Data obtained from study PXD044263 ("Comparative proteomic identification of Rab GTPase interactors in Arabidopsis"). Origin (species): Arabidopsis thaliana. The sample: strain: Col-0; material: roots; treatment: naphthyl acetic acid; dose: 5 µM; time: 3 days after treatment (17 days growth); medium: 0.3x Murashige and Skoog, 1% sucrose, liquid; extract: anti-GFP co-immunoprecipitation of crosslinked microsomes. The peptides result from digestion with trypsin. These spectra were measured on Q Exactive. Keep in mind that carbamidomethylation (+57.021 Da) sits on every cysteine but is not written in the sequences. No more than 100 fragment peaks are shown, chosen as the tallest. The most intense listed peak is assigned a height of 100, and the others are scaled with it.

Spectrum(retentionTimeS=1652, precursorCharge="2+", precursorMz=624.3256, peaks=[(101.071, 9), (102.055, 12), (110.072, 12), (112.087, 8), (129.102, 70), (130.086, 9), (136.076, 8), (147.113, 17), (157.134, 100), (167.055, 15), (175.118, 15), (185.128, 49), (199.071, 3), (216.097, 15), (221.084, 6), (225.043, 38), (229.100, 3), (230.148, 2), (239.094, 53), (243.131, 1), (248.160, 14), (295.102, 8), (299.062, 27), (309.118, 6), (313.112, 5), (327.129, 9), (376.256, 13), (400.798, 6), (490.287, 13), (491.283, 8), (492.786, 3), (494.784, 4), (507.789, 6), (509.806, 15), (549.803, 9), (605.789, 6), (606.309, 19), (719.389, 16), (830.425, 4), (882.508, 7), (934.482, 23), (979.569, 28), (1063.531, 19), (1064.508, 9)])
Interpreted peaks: imm. Q = 101.07 | imm. E = 102.06 | y1-H2O = 129.10 | y1-NH3 = 130.09 | y1 = 147.11 | a2 = 157.13 | b2 = 185.13 | internal SQ = 216.10 | y2-H2O = 230.15 | y2 = 248.16 | y3 = 376.26 | y4 = 491.28 | y5 = 606.31 | y6 = 719.39 | y7-NH3 = 830.43 | y8 = 934.48 | y9 = 1063.53
Leading candidate: ALESQIDDKTK
Match probability: 99%
Mods: none
Monoisotopic mass: 1246.6405 Da
Error: -3.1 ppm
Share of listed intensity explained: 55%
Bond coverage: 8 of 10
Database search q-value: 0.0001
Precursor neutral mass: 1246.637 Da